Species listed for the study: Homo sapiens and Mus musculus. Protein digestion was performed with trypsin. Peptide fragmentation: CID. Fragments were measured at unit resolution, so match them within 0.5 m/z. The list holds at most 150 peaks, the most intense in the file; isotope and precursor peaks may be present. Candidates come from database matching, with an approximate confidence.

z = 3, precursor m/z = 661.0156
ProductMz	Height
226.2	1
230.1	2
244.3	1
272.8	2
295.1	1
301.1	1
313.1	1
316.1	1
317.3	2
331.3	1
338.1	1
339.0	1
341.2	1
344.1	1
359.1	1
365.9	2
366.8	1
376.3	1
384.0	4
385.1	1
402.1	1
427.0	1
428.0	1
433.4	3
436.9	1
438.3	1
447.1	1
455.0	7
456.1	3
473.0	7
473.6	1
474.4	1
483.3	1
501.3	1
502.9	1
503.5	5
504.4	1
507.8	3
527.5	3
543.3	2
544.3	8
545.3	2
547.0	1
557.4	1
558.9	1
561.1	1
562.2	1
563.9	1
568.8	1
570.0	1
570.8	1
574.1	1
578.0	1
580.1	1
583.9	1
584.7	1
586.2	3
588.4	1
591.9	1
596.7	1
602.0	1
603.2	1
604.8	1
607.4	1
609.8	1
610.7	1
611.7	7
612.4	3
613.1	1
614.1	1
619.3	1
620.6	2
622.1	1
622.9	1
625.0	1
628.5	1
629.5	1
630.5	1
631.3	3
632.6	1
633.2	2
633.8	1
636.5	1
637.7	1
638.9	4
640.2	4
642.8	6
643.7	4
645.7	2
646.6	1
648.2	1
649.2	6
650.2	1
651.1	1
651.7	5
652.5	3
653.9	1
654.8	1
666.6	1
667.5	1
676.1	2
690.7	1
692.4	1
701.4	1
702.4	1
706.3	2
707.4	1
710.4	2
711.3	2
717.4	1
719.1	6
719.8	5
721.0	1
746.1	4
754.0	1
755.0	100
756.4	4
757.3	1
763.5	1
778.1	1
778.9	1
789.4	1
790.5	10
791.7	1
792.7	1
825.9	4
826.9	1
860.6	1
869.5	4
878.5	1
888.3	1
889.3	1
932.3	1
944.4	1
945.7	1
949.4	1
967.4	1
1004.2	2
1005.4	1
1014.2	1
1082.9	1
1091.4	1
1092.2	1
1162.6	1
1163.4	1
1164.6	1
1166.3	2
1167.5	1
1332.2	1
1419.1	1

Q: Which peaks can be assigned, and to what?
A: 544.3 -> y3, 272.8 -> y3^2, 631.3 -> y4, 507.8 -> y8^2, 755.0 -> y13^2, 790.5 -> y14^2, 825.9 -> y15^2, 869.5 -> y16^2, 473.0 -> b5, 676.1 -> b14^2, 384.0 -> b4-H2O, 710.4 -> b15-H2O^2, 385.1 -> b4-H2O 13C, 545.3 -> y3 13C

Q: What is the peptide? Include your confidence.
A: ENSAAPSPGRPQSASPAK[+229.1629]
Match probability: 99%